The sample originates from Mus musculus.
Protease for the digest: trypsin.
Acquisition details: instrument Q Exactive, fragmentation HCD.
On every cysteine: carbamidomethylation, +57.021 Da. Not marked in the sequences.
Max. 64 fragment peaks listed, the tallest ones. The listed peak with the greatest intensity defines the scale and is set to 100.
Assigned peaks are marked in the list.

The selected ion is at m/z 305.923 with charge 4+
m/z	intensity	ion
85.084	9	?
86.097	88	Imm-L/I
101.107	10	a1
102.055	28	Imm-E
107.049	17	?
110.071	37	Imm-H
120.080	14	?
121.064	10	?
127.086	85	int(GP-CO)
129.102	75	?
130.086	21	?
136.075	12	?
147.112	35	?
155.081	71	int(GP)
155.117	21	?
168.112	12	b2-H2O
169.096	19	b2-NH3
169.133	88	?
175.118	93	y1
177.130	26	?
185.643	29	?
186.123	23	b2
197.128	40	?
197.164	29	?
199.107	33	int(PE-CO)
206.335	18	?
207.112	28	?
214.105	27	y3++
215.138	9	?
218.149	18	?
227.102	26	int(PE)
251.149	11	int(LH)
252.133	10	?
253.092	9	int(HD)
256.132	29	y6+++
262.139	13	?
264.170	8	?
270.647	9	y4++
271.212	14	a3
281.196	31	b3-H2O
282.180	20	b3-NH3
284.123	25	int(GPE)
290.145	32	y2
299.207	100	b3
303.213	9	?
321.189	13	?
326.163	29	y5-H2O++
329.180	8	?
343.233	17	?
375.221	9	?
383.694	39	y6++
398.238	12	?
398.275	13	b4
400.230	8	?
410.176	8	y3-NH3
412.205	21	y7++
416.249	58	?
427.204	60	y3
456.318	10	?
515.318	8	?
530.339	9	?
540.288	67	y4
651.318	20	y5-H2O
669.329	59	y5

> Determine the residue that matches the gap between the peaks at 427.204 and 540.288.
The observed gap, 113.084, agrees with the residue mass of leucine or isoleucine (L/I), 113.084.

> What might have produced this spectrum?
KGLVGPELHDR, probability 99%

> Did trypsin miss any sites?
1 (after K1).